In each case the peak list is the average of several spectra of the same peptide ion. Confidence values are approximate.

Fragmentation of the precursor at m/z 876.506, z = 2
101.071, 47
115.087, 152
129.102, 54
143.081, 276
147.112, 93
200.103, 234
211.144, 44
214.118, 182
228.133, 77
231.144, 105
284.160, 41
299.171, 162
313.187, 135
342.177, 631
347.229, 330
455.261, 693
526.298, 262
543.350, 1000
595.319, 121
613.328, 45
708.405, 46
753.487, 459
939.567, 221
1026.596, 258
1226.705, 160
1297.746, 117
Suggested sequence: (carb)-VAQLASLSWPIPVSLK, firm, 99%
PTMs: carbamylation on the N-terminus
Chemical formula: C82H134N20O22
Monoisotopic mass: 1750.9982 Da
Explained intensity: 94%
Protein: Anhydro-N-acetylmuramic acid kinase (anmK, P77570)
Residues: 30-45
Organism: Escherichia coli
Order not fixed by the main ion series: P10-I11, P12-V13, S14-L15
Identified fragments:
101.071, 47 "imm Q"
115.087, 152 "a1+"
129.102, 54 "y1-H2O+"
143.081, 276 "b1+"
147.112, 93 "y1+"
200.103, 234 "internal AQ"
211.144, 44 "internal PI"
214.118, 182 "b2+"
228.133, 77 "?"
231.144, 105 "?"
284.160, 41 "internal PVS"
299.171, 162 "?"
313.187, 135 "internal AQL"
342.177, 631 "b3+"
347.229, 330 "y3+"
455.261, 693 "b4+"
526.298, 262 "b5+"
543.350, 1000 "y5+"
595.319, 121 "b6-H2O+"
613.328, 45 "b6+"
708.405, 46 "b7-H2O+"
753.487, 459 "y7+"
939.567, 221 "y8+"
1026.596, 258 "y9+"
1226.705, 160 "y11+"
1297.746, 117 "y12+"

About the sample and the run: Derived from Escherichia coli. These are HCD spectra.